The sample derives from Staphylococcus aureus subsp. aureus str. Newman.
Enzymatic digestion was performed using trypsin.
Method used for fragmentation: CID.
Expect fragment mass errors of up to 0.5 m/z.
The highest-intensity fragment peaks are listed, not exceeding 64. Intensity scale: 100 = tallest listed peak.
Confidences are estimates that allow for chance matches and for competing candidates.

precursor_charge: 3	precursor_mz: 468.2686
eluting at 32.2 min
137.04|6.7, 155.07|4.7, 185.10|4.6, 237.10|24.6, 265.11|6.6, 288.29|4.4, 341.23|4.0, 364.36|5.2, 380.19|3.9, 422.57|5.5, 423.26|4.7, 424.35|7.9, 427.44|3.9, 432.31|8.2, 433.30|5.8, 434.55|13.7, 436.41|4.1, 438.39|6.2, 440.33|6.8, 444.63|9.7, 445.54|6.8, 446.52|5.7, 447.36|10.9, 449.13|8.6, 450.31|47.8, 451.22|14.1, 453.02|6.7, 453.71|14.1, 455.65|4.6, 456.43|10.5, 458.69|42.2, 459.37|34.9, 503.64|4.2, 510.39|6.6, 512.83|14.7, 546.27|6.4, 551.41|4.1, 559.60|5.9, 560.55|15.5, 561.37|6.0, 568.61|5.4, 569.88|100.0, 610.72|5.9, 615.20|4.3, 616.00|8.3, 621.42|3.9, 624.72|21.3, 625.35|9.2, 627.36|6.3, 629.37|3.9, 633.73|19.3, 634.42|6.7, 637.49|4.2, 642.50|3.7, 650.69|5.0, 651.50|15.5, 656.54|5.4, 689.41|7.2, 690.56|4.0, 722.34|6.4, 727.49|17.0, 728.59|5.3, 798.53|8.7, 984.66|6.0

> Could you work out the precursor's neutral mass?
1401.784 Da = 3 × (m/z − 1.00728).

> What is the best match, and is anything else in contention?
TYNK(+8.01)R(+10.01)PDLIEK(+8.01)
Chance of being right: 99%
Alternative assignments: none

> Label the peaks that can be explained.
ion	m/z
y1	155.07
a2	237.10
b2	265.11
b5++	341.23
y10+++	434.55
y7++	444.63
b7++	447.36
y4	510.39
y8++	512.83
b9++	560.55
y9++	569.88
b10-H2O++	616.00
b10++	624.72
y5	625.35
y10++	651.50
y6	722.34

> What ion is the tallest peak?
Assignment for m/z 569.88: y9++, i.e. the last 9 residues (NKRPDLIEK), charge 2+.

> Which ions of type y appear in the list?
y1, y4, y5, y6, y7, y8, y9 and y10.

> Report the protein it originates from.
tRNA (guanine-N(1)-)-methyltransferase (trmD, A6QGE0), residues 214 to 224.

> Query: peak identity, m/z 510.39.
The identity of the m/z 510.39 peak is y4: the last 4 residues (LIEK), charge 1+.